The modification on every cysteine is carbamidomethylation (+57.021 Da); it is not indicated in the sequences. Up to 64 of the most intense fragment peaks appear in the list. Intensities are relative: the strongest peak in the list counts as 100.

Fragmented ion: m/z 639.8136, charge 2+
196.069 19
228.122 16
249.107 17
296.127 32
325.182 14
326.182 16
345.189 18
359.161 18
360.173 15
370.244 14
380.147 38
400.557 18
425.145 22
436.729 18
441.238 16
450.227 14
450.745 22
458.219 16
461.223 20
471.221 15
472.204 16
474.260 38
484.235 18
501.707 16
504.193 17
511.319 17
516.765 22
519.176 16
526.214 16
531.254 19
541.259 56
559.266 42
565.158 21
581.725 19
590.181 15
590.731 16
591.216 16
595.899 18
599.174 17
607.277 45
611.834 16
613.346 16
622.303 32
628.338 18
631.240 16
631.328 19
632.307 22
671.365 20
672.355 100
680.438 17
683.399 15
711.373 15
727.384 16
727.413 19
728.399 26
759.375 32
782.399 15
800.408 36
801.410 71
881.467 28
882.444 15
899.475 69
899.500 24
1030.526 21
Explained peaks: b7 = 672.355, b9 = 899.475, b6-H2O = 541.259, y5 = 607.277, b6 = 559.266, y3 = 380.147, b8 = 800.408, y7-H2O = 759.375, b9-H2O = 881.467, b10 = 1030.526, b5-H2O = 484.235, y2 = 249.107, b9-NH3 = 882.444, b8-H2O = 782.399
Proposed sequence: TATDLGIQVMTE
Est. probability: 75%

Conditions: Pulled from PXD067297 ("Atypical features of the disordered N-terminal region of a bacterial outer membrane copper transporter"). Organism of origin: Caulobacter vibrioides NA1000. Experimental condition: strain: NA1000; medium: PYE. Digestion enzyme: trypsin. Source instrument: timsTOF Pro.